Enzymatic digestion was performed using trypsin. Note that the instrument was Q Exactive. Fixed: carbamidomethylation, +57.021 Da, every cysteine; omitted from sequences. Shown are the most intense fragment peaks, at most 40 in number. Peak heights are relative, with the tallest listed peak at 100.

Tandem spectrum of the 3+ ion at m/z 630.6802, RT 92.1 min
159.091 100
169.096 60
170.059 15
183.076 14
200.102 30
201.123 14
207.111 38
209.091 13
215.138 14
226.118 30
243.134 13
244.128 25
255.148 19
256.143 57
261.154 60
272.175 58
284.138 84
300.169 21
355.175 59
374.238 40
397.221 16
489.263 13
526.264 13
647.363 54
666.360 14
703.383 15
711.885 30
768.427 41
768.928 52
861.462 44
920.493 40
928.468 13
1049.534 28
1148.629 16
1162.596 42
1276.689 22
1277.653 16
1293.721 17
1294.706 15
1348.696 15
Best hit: APWIEPLRGPNGLDLNK
Probability correct: 90%
Mods: none
Monoisotopic mass: 1889.0159 Da
Precursor error: +1.5 ppm
Matched intensity: 70%
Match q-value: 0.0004
Neutral mass: 1889.019 Da
Stretches of unproven order: A1-P2, P6-L13, N16-K17
Fragment assignments:
159.091 100 imm W
169.096 60 b(2)
170.059 15 unassigned
183.076 14 unassigned
200.102 30 unassigned
201.123 14 unassigned
207.111 38 unassigned
209.091 13 unassigned
215.138 14 int IE-CO
226.118 30 unassigned
243.134 13 int IE
244.128 25 y(2)-NH3
255.148 19 unassigned
256.143 57 int PW-CO
261.154 60 y(2)
272.175 58 int WI-CO
284.138 84 int PW
300.169 21 int WI
355.175 59 b(3)
374.238 40 y(3)
397.221 16 int PWI
489.263 13 y(4)
526.264 13 int PWIE
647.363 54 y(12)^2
666.360 14 unassigned
703.383 15 unassigned
711.885 30 y(13)^2
768.427 41 y(14)^2
768.928 52 y(14)^2 M+1
861.462 44 y(15)^2
920.493 40 unassigned
928.468 13 unassigned
1049.534 28 unassigned
1148.629 16 unassigned
1162.596 42 unassigned
1276.689 22 y(12)-NH3
1277.653 16 unassigned
1293.721 17 y(12)
1294.706 15 unassigned
1348.696 15 unassigned